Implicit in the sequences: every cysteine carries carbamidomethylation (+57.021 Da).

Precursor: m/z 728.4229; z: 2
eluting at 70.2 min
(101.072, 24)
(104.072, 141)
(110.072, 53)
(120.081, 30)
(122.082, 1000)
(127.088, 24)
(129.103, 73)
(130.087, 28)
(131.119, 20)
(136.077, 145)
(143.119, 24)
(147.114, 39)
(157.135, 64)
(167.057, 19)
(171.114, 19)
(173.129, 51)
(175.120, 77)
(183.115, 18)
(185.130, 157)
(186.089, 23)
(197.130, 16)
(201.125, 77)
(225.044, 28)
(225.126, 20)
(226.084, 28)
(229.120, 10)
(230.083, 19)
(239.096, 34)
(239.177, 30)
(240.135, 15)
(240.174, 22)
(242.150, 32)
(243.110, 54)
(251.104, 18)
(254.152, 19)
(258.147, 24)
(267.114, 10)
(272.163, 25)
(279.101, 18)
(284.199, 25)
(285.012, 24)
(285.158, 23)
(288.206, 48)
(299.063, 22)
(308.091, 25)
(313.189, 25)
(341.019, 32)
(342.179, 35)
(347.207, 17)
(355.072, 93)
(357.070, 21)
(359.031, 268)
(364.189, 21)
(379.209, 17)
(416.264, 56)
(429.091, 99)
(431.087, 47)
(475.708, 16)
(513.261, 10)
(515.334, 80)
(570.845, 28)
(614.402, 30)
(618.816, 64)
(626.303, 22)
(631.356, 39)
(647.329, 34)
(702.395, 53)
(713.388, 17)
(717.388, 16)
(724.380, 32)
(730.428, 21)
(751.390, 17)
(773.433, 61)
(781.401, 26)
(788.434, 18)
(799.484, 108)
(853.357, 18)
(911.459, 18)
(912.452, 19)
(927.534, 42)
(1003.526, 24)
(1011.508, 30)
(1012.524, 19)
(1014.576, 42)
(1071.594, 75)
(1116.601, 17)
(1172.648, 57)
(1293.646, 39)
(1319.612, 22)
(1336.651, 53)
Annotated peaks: 101.072 [immonium Q], 157.135 [a2+], 175.120 [y1+], 185.130 [b2+], 284.199 [b3+], 288.206 [y2+], 416.264 [y3+], 515.334 [y4+], 614.402 [y5+], 799.484 [y7+], 1014.576 [y9+], 1071.594 [y10+], 1172.648 [y11+]
Best match: IAVTGSQANVVQLR [99%]
Mods: none
Elemental formula: C62H110N20O20
Monoisotopic mass: 1454.8205 Da
Mass error: +7.4 ppm
Share of listed intensity explained: 18%
Observed mass: 1454.831 Da
Residues the ladder does not order: I1-A2, S6-Q7, A8-N9

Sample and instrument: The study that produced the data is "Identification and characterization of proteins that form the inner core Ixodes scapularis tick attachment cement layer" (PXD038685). Species listed for the study: Ixodes scapularis and Oryctolagus cuniculus. The study identifies proteins forming the inner core layer of Ixodes scapularis attachment cement, aiming to find targets whose disruption would prevent tick feeding. Cement was isolated by laser-capture microdissection from cryosections of rabbit skin biopsies at sites where adult female ticks had been attached for 6 h or 24 h, and proteins were identified by LC-MS/MS, with unfed tick mouthparts used for comparison. Conditions of this sample: extract: urea protein extract, trypsin digest. Protease used: trypsin. The instrument in this experiment was Q Exactive HF.